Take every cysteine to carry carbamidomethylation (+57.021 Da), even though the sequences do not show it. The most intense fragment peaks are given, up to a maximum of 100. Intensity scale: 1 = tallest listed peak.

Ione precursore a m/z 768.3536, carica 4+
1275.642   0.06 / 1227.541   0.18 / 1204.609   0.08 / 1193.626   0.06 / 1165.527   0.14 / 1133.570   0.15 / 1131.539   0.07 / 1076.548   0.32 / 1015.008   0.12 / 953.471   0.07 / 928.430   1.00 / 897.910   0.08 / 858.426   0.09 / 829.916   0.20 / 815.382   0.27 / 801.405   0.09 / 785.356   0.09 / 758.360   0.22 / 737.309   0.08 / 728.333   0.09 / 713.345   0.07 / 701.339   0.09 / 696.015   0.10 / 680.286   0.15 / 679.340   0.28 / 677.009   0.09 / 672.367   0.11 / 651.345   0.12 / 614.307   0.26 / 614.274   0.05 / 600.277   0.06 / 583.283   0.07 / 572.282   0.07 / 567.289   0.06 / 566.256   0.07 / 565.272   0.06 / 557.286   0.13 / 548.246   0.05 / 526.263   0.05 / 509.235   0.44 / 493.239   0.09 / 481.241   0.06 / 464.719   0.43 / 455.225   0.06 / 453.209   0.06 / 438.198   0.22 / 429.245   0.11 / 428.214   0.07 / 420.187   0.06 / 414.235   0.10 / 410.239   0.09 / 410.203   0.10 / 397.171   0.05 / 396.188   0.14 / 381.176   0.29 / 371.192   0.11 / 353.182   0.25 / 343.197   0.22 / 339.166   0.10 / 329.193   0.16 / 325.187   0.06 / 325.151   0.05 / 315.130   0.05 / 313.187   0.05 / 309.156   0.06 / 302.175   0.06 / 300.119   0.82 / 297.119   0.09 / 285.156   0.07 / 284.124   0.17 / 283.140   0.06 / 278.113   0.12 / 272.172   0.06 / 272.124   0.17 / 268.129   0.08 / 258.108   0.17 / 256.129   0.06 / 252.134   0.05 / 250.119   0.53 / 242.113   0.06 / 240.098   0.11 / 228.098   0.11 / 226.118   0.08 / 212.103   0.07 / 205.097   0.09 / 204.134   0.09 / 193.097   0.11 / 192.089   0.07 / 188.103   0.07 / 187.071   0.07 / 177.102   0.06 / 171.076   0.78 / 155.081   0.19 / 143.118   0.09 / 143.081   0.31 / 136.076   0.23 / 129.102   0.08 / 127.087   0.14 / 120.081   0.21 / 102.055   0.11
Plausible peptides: {"GLP[Oxidation]GPP[Oxidation]GAP[Oxidation]GPQGFQGPPGEP[Oxidation]GEP[Oxidation]GGSGPMGPR": "20%", "GLPGP[Oxidation]P[Oxidation]GAP[Oxidation]GPQGFQGPPGEP[Oxidation]GEP[Oxidation]GGSGPMGPR": "10%", "anything else": "70%"}
Too few site-determining ions to place the modification firmly.
Peak annotations (first sequence):
y2: 272.172
y3: 329.193
y5: 557.286
y6: 614.307
y7: 701.339
y8: 758.360
y9: 815.382
y10: 928.430
y10++: 464.719
y13: 1227.541
y13++: 614.274
b8: 679.340
b13: 1131.539
a2: 143.118
a8: 651.345
int. P[Oxidation]GG: 228.098
int. P[Oxidation]GA: 242.113
int. GPP: 252.134
int. P[Oxidation]GP: 268.129
int. GPQ: 283.140
int. PGE: 284.124
int. GEP[Oxidation]: 300.119
int. GPPG: 309.156
int. P[Oxidation]GGS: 315.130
int. GPP[Oxidation]G: 325.151
int. PP[Oxidation]GA: 339.166
int. P[Oxidation]GPP[Oxidation]: 381.176
int. P[Oxidation]GPQ: 396.188
int. PGEP[Oxidation]: 397.171
int. P[Oxidation]GPP[Oxidation]G: 438.198
int. P[Oxidation]GPQG: 453.209
int. P[Oxidation]GPP[Oxidation]GA: 509.235
int. P[Oxidation]GPQGF: 600.277
imm(E): 102.055
imm(F): 120.081

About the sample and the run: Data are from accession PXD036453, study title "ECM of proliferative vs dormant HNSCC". Species listed for the study: Homo sapiens and Mus musculus. Recorded for this sample: strain: HEp3; material: tumor xenograft; health: head and neck squamous cell carcinoma; tumor state: proliferative; extract: decellularized ECM-enriched insoluble fraction. The proteins had been digested by trypsin. Instrument: LTQ Orbitrap Velos.